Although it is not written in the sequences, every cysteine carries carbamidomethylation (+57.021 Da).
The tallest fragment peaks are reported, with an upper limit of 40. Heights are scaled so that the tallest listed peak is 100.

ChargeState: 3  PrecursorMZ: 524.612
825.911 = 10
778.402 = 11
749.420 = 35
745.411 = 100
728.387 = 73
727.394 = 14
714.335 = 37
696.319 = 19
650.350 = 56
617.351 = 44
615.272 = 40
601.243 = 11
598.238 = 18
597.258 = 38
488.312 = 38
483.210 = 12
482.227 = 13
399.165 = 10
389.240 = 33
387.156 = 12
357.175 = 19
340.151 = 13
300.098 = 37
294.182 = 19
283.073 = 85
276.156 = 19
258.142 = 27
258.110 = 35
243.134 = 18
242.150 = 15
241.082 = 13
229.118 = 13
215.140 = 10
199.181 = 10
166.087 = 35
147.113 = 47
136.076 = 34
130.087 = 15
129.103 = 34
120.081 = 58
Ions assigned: 147.113 is y1 | 276.156 is y2 | 389.240 is y3 | 488.312 is y4 | 617.351 is y5 | 745.411 is y6 | 258.110 is b2 | 387.156 is b3 | 615.272 is b5 | 714.335 is b6 | 129.103 is y1-H2O | 130.087 is y1-NH3 | 258.142 is y2-H2O | 727.394 is y6-H2O | 728.387 is y6-NH3 | 241.082 is b2-NH3 | 482.227 is b4-H2O | 483.210 is b4-NH3 | 597.258 is b5-H2O | 598.238 is b5-NH3 | 696.319 is b6-H2O | 215.140 is int EI-CO | 229.118 is int ID | 242.150 is int IQ | 243.134 is int EI
ID: QEEIDVIQEVLEK
Confidence in the match: 0.99
Other possibilities: n/a
Modified residues: none
Explained intensity: 62%
Bonds covered: 10 of 12
Source protein: Midasin (MDN1, Q9NU22)
Protein's organism: Homo sapiens
Measured neutral mass: 1570.814 Da
Order not fixed by the main ion series: Q1-E2, I4-D5

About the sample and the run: The sample was taken from Homo sapiens. Recorded for this sample: treatment: SP1 motif DNA; method: label-free; digestion: trypsin and LysC. Proteolysis: trypsin. Fragmentation used: HCD.